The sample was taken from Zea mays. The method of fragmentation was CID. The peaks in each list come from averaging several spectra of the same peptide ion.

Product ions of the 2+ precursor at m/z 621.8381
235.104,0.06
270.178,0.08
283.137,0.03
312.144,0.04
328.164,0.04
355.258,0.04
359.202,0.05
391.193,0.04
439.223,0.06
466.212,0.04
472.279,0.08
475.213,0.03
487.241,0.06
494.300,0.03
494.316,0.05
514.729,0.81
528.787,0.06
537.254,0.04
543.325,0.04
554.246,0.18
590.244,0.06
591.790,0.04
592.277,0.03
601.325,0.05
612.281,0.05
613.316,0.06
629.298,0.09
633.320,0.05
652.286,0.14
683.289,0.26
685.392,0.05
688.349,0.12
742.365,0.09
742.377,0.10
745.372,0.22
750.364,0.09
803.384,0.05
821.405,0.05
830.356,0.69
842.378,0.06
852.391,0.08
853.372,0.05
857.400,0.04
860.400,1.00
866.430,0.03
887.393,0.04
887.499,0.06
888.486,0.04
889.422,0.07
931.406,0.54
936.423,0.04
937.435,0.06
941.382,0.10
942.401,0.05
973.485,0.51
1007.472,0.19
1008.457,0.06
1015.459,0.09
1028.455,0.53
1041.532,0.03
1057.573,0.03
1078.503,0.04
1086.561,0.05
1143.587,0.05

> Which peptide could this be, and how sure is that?
1. VGILN[+0.9840]GSEISPR	near certain, 99%

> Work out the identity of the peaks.
mz,ion
270.178,b3
359.202,y3
472.279,y4
487.241,y9²⁺
601.325,y5
613.316,precursor-NH3²⁺
688.349,y6
745.372,y7
842.378,y8-H2O
860.400,y8
866.430,b9-H2O
973.485,y9
1086.561,y10
1143.587,y11

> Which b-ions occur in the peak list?
b3.